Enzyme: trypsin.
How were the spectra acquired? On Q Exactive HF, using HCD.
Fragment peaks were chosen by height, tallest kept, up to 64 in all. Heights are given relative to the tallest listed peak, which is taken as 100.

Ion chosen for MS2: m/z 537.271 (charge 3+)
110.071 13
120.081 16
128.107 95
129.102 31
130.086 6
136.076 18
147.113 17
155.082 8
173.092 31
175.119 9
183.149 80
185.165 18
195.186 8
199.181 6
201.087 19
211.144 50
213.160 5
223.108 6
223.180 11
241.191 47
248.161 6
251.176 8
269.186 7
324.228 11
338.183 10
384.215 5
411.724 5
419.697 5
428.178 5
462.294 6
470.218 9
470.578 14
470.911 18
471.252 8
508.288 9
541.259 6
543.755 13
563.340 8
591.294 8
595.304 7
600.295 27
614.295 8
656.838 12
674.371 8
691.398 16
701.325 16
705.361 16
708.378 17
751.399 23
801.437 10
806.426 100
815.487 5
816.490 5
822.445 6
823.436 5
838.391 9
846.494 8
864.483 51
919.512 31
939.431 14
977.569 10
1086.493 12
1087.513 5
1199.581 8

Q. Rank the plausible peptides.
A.
1. AEPILFTHSFEYR (0.99)

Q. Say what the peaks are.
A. y_1 +R at 175.119; y_2 +Y at 338.183; y_4 +FE at 614.295; y_5 +S at 701.325; y_6 +H at 838.391; y_6++ at 419.697; y_7 +T at 939.431; y_7++ at 470.218; y_8 +F at 1086.493; y_8++ at 543.755; y_9 +L at 1199.581; y_9++ at 600.295; y_10++ +I at 656.838; y_11++ +P at 705.361; y_11+++ at 470.578; b_2 +AE at 201.087; y_9-H2O++ at 591.294; a_2 at 173.092; int PIL at 324.228; imm H at 110.071; imm F at 120.081; imm Y at 136.076; y_11+++ M+1 at 470.911